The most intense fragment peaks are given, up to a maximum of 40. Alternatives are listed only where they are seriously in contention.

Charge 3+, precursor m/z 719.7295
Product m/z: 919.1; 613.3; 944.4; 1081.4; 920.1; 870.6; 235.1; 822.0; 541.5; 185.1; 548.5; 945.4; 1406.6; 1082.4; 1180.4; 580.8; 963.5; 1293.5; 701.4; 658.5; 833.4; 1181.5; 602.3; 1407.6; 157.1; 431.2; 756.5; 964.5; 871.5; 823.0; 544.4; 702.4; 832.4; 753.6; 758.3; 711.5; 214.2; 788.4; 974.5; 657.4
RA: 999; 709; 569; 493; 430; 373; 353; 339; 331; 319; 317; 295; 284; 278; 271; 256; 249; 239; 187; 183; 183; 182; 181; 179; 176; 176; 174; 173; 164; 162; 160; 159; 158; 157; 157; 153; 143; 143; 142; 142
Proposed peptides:
* ALK(+8.01)PPHVILVHGEQNEMAR(+10.01) 99%
Elemental formula: C82[13C]12H155N23[15N]6O26S; Mass error: +1.1 ppm; Organism: Homo sapiens; Neutral mass: 2156.167 Da; Residues whose order the peaks leave open: A1-K3, G12-E13, Q14-R19
Peak identities:
mz,ion
758.3,y6
944.4,y8
1081.4,y9
541.5,y9++
1180.4,y10
1293.5,y11
1406.6,y12
753.6,y13++
822.0,y14++
548.5,y14+++
870.6,y15++
580.8,y15+++
919.1,y16++
613.3,y16+++
157.1,a2
185.1,y1 or b2
658.5,y17+++ or b18+++
945.4,y8 M+1
1082.4,y9 M+1
1181.5,y10 M+1
1407.6,y12 M+1

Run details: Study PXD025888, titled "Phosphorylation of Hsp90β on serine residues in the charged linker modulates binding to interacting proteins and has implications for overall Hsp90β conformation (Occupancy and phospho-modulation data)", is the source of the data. Taxonomy: Homo sapiens. Mass spectrometer used: Orbitrap Fusion. Expect fragment mass errors of up to 0.5 m/z.